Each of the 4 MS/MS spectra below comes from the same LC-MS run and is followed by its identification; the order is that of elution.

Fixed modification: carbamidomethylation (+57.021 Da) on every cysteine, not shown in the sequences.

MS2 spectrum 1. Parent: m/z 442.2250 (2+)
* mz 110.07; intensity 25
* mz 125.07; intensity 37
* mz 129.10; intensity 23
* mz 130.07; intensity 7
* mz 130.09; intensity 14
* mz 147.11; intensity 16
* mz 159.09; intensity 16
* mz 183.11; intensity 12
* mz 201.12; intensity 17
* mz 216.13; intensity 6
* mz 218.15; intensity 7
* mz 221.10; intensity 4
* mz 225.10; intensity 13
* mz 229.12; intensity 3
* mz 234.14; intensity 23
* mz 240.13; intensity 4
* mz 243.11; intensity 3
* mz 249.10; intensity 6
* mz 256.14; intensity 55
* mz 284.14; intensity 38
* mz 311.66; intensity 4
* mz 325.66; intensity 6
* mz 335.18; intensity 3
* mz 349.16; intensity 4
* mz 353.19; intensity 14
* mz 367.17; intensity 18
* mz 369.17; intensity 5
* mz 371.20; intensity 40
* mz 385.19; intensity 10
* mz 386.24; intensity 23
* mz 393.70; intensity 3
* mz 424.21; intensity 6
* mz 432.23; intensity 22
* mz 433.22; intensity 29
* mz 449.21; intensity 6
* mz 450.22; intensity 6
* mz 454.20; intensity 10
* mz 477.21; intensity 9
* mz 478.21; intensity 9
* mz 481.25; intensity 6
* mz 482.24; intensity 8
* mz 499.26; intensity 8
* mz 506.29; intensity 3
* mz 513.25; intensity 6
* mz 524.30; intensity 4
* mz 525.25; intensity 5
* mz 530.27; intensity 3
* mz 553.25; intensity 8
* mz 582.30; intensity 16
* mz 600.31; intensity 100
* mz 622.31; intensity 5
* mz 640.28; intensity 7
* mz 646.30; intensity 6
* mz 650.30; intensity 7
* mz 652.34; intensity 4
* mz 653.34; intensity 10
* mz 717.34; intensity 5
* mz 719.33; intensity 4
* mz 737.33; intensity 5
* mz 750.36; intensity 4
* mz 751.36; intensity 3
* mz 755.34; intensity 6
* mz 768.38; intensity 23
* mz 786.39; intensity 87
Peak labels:
- y1 +K, 147.11
- y2 +S, 234.14
- y3 +H, 371.20
- y4 +Q, 499.26
- y5 +T, 600.31
- y6 +W, 786.39
- y6^2+, 393.70
- b2 +PW, 284.14
- b3 +T, 385.19
- b4 +Q, 513.25
- b5 +H, 650.30
- b5^2+, 325.66
- b6 +S, 737.33
- b6^2+, 369.17
- y1-18, 129.10
- y1-17, 130.09
- y2-18, 216.13
- y3-18, 353.19
- y4-18, 481.25
- y4-17, 482.24
- y5-18, 582.30
- y6-18, 768.38
- b3-18, 367.17
- b6-18, 719.33
- a2, 256.14
- a5, 622.31
- p-18^2+, 433.22
- HS internal, 225.10
- TQHS internal, 454.20
- WTQH internal, 553.25
- imm. H, 110.07
- imm. W, 159.09
Best match: PWTQHSK
Probability correct: 0.99
From protein: Polyphosphoinositide phosphatase (FIG4, Q92562) | Species: Homo sapiens

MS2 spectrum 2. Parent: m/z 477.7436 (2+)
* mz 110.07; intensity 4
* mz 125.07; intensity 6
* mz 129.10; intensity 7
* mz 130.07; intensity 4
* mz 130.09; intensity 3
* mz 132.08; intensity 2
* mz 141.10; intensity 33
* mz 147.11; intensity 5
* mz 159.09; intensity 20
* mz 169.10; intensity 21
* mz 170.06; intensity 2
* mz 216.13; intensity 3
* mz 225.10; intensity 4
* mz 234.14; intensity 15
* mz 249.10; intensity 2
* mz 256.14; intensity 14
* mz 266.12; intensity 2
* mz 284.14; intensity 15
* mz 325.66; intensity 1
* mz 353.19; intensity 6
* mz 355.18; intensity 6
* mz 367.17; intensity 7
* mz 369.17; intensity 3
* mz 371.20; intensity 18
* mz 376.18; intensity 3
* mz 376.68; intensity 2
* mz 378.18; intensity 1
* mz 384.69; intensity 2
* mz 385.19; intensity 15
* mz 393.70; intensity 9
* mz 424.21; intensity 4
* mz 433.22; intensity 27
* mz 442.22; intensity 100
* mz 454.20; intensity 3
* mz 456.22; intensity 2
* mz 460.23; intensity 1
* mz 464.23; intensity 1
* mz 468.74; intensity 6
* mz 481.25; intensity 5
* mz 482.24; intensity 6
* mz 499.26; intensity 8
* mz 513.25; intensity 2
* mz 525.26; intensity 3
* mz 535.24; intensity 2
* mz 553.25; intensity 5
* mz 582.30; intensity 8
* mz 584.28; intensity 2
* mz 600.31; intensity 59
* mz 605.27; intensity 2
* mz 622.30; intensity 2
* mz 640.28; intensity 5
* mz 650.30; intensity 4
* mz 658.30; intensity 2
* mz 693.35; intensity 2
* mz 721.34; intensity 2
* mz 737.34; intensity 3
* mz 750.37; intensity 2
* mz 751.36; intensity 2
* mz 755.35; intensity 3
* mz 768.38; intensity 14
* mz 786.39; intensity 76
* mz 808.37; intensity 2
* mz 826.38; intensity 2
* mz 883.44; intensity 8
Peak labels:
- y1 +K, 147.11
- y2 +S, 234.14
- y3 +H, 371.20
- y4 +Q, 499.26
- y5 +T, 600.31
- y6 +W, 786.39
- y6^2+, 393.70
- y7 +P, 883.44
- y7^2+, 442.22
- b2 +AP, 169.10
- b3 +W, 355.18
- b4 +T, 456.22
- b5 +Q, 584.28
- b6 +H, 721.34
- b7 +S, 808.37
- y1-18, 129.10
- y1-17, 130.09
- y2-18, 216.13
- y3-18, 353.19
- y4-18, 481.25
- y4-17, 482.24
- y5-18, 582.30
- y6-18, 768.38
- y6-18^2+, 384.69
- y6-17^2+, 385.19
- y7-18^2+, 433.22
- a2, 141.10
- a6, 693.35
- p-18^2+, 468.74
- HS internal, 225.10
- PW-28 internal, 256.14
- QH internal, 266.12
- PW internal, 284.14
- TQH internal, 367.17
- TQHS internal, 454.20
- PWTQ internal, 513.25
- WTQH internal, 553.25
- PWTQH internal, 650.30
- PWTQHS internal, 737.34
- imm. H, 110.07
- imm. W, 159.09
Best match: APWTQHSK
Probability correct: 0.99
From protein: Polyphosphoinositide phosphatase (FIG4, Q92562) | Species: Homo sapiens

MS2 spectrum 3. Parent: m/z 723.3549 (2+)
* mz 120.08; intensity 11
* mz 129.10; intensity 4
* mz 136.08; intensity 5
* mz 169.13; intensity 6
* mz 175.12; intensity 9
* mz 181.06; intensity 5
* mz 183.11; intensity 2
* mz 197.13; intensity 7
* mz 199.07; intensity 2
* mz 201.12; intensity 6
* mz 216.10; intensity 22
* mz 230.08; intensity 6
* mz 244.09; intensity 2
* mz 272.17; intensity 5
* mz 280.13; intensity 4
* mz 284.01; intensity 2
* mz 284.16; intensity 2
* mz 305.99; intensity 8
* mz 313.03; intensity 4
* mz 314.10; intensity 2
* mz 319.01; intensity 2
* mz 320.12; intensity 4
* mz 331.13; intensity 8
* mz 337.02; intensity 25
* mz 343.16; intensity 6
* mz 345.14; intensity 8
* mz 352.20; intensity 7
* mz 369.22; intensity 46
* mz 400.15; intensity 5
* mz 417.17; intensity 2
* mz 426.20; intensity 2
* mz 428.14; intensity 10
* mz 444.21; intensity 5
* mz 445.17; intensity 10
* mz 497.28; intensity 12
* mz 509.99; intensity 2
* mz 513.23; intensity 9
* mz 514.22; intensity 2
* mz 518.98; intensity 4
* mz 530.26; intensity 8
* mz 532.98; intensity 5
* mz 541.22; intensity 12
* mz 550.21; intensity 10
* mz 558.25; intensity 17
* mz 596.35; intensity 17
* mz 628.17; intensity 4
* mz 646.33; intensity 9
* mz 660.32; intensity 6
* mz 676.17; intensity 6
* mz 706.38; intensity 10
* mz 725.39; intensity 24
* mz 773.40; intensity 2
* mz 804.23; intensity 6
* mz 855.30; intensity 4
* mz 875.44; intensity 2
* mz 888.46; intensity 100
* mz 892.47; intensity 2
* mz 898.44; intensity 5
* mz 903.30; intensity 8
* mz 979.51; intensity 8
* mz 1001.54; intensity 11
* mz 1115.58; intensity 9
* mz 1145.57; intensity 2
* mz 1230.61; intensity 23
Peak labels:
- y1 +R, 175.12
- y2 +P, 272.17
- y3 +P, 369.22
- y4 +Q, 497.28
- y5 +V, 596.35
- y6 +E, 725.39
- y7 +Y, 888.46
- y8 +I, 1001.54
- y9 +N, 1115.58
- y10 +D, 1230.61
- b2 +SQ, 216.10
- b3 +D, 331.13
- b4 +N, 445.17
- b5 +I, 558.25
- y3-17, 352.20
- b2-17, 199.07
- b3-17, 314.10
- b4-17, 428.14
- b5-17, 541.22
- a4, 417.17
- a5, 530.26
- DN internal, 230.08
- QD internal, 244.09
- DNI internal, 343.16
- imm. Y, 136.08
Best match: SQDNIYEVQPPR
Probability correct: 0.99
From protein: Polyphosphoinositide phosphatase (FIG4, Q92562) | Species: Homo sapiens

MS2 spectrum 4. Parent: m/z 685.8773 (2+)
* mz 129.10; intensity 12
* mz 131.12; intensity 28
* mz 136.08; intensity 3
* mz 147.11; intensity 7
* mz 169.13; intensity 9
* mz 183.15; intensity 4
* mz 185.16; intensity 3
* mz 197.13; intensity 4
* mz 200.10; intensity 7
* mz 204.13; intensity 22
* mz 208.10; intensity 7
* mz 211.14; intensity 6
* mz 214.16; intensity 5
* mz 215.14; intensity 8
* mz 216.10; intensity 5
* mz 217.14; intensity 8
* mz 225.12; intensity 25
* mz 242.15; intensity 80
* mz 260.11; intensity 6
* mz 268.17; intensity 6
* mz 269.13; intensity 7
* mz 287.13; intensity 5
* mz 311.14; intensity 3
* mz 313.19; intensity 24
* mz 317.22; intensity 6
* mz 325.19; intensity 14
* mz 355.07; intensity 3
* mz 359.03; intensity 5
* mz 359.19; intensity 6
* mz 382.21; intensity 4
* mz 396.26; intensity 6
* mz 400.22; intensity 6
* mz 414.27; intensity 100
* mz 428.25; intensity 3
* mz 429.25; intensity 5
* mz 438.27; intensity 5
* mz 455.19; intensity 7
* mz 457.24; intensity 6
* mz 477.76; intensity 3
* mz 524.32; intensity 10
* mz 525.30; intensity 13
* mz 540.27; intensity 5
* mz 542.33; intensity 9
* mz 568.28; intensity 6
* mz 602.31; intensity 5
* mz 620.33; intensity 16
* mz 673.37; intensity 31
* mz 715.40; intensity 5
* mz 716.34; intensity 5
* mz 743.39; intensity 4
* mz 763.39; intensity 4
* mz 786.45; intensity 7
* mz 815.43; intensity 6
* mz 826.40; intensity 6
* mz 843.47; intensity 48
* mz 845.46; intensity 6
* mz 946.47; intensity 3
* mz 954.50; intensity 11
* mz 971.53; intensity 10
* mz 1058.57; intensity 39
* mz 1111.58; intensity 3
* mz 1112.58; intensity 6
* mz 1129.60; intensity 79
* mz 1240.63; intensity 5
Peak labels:
- y1 +K, 147.11
- y2 +G, 204.13
- y3 +L, 317.22
- y4 +P, 414.27
- y5 +Q, 542.33
- y6 +M, 673.37
- y7 +I, 786.45
- y8 +G, 843.47
- y9 +Q, 971.53
- y10 +S, 1058.57
- y11 +A, 1129.60
- b2 +IQ, 242.15
- b3 +A, 313.19
- b4 +S, 400.22
- y1-18, 129.10
- y4-18, 396.26
- y5-17, 525.30
- y9-17, 954.50
- y11-17, 1112.58
- y12-17, 1240.63
- y12-18^2+, 620.33
- b2-17, 225.12
- b4-18, 382.21
- b6-17, 568.28
- a2, 214.16
- PL-28 internal, 183.15
- QA internal, 200.10
- PL internal, 211.14
- SQ internal, 216.10
- MQ internal, 260.11
- PLG internal, 268.17
- QAS-18 internal, 269.13
- QAS internal, 287.13
Best match: IQASQGIMQPLGK
Probability correct: 0.99
From protein: Polyphosphoinositide phosphatase (FIG4, Q92562) | Species: Homo sapiens

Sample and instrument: The biological source of the sample is Homo sapiens. MS/MS fragmentation: HCD.